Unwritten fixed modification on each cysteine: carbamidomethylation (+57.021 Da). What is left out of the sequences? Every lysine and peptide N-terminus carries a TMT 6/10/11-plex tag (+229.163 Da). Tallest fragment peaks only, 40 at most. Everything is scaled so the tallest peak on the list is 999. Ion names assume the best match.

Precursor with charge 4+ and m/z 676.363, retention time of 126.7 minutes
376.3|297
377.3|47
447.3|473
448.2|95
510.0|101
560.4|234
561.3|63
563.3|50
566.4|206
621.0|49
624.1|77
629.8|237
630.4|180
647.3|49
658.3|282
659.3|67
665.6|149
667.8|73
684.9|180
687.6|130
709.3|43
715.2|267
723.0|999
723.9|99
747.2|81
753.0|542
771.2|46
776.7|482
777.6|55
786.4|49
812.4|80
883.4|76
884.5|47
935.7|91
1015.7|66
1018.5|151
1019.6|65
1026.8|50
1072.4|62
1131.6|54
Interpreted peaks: 376.3 (y1), 377.3 (y1 13C), 447.3 (y2), 448.2 (y2 13C), 510.0 (b6++), 560.4 (y3), 561.3 (y3 13C), 563.3 (b3), 566.4 (b7++), 621.0 (y9-H2O++), 629.8 (y9++), 665.6 (y10++), 687.6 (b9++), 786.4 (y12++), 935.7 (b14++), 1018.5 (b6), 1019.6 (b6 13C), 1072.4 (b16++), 1131.6 (b7)
Interpretation: SVFYYEIQNAPEQACLLAK
Match confidence: fairly confident, 90%
Other possibilities: none in contention
Formula: C118[13C]8H194N26[15N]2O35S; Calculated monoisotopic mass: 2701.4191 Da; Matched intensity: 40%; Protein's organism: Homo sapiens; Neutral mass: 2701.423 Da; Termini: one end was not made by the enzyme

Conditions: Organism of origin: Homo sapiens. The sample: fraction: 17. Protease used: trypsin. Peptides were fragmented with CID and the spectra were recorded on Orbitrap Fusion Lumos. Fragments were measured at unit resolution, so match them within 0.5 m/z.